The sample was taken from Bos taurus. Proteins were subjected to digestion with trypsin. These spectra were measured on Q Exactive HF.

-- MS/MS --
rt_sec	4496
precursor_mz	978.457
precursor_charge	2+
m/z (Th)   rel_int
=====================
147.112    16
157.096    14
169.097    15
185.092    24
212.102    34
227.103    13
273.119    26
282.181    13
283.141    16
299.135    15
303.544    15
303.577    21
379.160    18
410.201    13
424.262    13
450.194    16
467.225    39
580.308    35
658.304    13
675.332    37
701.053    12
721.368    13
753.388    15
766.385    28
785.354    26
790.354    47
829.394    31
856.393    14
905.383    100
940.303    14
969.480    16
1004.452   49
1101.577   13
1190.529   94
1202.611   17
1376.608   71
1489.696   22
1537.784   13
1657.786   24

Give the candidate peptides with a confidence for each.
{"SPNPALWWVN[+0.9840]DQGDEVK": "99%"}

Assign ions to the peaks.
- y1+, 147.112
- y6+, 675.332
- y7+, 790.354
- y8+, 905.383
- y9+, 1004.452
- y10+, 1190.529
- y11+, 1376.608
- y12+, 1489.696
- y14+, 1657.786
- y14++, 829.394
- b2+, 185.092
- b3+, 299.135
- b5+, 467.225
- b6+, 580.308
- b7+, 766.385
- y6-NH3+, 658.304
- b4-NH3+, 379.160
- b5-NH3+, 450.194
- a2+, 157.096
- int PA, 169.097
- int PN, 212.102
- int PAL, 282.181
- int NPA, 283.141